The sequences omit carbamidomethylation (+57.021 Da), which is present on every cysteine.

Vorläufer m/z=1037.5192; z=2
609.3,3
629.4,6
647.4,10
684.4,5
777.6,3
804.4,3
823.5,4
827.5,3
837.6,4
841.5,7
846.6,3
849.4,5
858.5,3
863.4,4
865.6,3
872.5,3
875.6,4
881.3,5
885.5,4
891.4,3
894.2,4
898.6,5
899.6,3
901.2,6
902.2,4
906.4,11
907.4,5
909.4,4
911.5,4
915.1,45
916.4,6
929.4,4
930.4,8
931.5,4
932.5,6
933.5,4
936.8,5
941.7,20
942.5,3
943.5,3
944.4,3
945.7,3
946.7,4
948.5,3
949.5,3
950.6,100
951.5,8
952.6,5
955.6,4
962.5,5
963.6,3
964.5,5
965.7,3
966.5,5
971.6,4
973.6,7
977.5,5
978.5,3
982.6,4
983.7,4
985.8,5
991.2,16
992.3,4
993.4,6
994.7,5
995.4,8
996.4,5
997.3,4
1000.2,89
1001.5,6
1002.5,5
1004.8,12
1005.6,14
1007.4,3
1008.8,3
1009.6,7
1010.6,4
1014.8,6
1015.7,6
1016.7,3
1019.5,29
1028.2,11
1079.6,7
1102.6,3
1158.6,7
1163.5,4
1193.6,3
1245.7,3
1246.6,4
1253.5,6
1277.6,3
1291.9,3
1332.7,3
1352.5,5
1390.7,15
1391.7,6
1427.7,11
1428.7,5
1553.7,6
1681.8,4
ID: VGLYTISM(ox)NPANIYQFAVG [0.90]
Calculated mass: 2073.0241 Da | Backbone bonds with an ion: 9 of 18 | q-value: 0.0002 | Precursor neutral mass: 2073.024 Da | Order taken from the database: V1-I6, S7-M8, F16-G19
Annotation: b6-18 (629.4), b6 (647.4), y6 (684.4), b8-18 (863.4), b8 (881.3), y8 (911.5), b9-18 (977.5), y9 (982.6), b9 (995.4), b9 M+1 (996.4), parent-18^2 (1028.2), y10 (1079.6), b11 (1163.5), y11 (1193.6), b12 (1277.6), b13 (1390.7), b13 M+1 (1391.7), y13 (1427.7), y13 M+1 (1428.7), b14 (1553.7), b15 (1681.8)

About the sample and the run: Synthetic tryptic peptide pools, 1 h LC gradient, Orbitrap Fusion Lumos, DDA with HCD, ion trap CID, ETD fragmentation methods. Sample conditions: run type: standard; material: synthetic tryptic peptide pool. MS2 fragmentation method: CID. Fragment m/z values are accurate only to about 0.5. The peptides are synthetic standards.